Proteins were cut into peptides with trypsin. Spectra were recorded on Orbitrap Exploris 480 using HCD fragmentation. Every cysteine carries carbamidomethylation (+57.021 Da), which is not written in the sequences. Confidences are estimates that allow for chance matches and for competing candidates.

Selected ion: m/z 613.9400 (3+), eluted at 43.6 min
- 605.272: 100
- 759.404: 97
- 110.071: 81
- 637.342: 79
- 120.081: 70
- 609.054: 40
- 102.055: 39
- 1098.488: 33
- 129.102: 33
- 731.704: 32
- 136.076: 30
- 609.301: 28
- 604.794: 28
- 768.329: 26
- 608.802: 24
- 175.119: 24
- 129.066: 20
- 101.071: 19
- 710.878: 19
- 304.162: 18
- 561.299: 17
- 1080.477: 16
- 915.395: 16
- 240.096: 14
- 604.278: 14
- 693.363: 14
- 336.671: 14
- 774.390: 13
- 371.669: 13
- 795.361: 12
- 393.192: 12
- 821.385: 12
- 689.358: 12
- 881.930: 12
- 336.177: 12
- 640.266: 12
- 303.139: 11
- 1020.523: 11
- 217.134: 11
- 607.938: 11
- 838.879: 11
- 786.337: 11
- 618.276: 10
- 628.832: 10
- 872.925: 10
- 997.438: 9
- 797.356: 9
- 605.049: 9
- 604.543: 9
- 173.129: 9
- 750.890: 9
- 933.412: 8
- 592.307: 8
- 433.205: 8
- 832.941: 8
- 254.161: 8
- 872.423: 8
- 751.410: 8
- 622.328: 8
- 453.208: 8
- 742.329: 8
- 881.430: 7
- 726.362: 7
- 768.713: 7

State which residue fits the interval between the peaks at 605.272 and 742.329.
Observed difference: 137.057. Matching residue: histidine (H). Residue mass: 137.059.

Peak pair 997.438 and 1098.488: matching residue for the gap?
Observed 101.050, residue mass 101.048, matched to threonine (T).

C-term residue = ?
Arginine, R.

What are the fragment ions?
102.055 -> immonium E; 110.071 -> immonium H; 120.081 -> immonium F; 136.076 -> immonium Y; 175.119 -> y1+; 303.139 -> y5++; 371.669 -> y6++; 393.192 -> y3+; 605.272 -> y5+; 607.938 -> precursor-H2O+++; 618.276 -> b11++; 742.329 -> y6+; 795.361 -> y14++; 797.356 -> b7+; 838.879 -> y15++; 997.438 -> b9+; 1080.477 -> b10-H2O+; 1098.488 -> b10+

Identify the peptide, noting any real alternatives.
{"YSFGRADEATHPDSMR": "confident, 99%"}

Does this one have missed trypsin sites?
Yes, 1: after R5.

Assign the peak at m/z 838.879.
m/z 838.879 is labelled y15++, which refers to the last 15 residues (SFGRADEATHPDSMR), charge 2+.

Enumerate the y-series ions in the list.
y1, y3, y5, y6, y14 and y15.

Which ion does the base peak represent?
The peak at m/z 605.272 belongs to y5+, i.e. the last 5 residues (PDSMR), charge 1+.